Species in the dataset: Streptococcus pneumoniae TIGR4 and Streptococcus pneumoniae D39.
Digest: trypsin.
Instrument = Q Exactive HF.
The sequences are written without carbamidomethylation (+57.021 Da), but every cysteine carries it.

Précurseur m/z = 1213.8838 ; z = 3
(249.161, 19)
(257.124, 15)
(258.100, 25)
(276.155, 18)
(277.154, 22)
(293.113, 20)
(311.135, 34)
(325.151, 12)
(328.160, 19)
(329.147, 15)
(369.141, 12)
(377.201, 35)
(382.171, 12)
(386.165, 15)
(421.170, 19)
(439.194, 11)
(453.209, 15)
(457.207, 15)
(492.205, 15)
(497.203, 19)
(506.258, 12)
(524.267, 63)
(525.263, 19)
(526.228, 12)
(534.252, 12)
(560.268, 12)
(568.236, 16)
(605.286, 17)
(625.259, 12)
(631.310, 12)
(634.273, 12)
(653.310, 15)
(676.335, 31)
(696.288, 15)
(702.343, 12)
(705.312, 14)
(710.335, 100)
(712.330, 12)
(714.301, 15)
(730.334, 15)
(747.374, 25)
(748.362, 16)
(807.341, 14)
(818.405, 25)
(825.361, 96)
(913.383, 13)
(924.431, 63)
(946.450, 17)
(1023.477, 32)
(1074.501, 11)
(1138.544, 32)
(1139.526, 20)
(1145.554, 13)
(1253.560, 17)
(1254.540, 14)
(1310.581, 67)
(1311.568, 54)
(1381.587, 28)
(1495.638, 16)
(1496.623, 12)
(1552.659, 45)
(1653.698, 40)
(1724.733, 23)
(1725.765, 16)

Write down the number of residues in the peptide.
36 residues.

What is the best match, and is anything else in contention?
LYEQAAAAQQAQEGAEGAQATGNAGDDVVDGEFTEK
Probability correct: 0.99

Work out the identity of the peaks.
249.161 (a(2)), 257.124 (internal QQ), 276.155 (y(2)), 277.154 (b(2)), 293.113 (internal YE), 328.160 (internal AQQ), 377.201 (y(3)), 386.165 (internal AQEG), 421.170 (internal YEQ), 492.205 (internal YEQA), 506.258 (y(4)-H2O), 524.267 (y(4)), 534.252 (b(4)), 605.286 (b(5)), 653.310 (y(5)), 676.335 (b(6)), 710.335 (y(6)), 730.334 (b(7)-NH3), 747.374 (b(7)), 807.341 (y(7)-H2O), 818.405 (b(8)), 825.361 (y(7)), 924.431 (y(8)), 946.450 (b(9)), 1074.501 (b(10)), 1138.544 (y(10)), 1145.554 (b(11)), 1253.560 (y(11)), 1310.581 (y(12)), 1381.587 (y(13)), 1495.638 (y(14)), 1552.659 (y(15)), 1653.698 (y(16)), 1724.733 (y(17))

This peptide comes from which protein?
Chaperone protein DnaK (dnaK, Q04LY0, Streptococcus pneumoniae), residues 572 to 607.

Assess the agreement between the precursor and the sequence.
Calculated m/z 1213.8821 implies an error of +1.4 ppm.

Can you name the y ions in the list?
y2, y3, y4, y5, y6, y7, y8, y10, y11, y12, y13, y14, y15, y16 and y17.

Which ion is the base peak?
The annotation at m/z 710.335 is y(6), which stands for the last 6 residues (GEFTEK), charge 1+.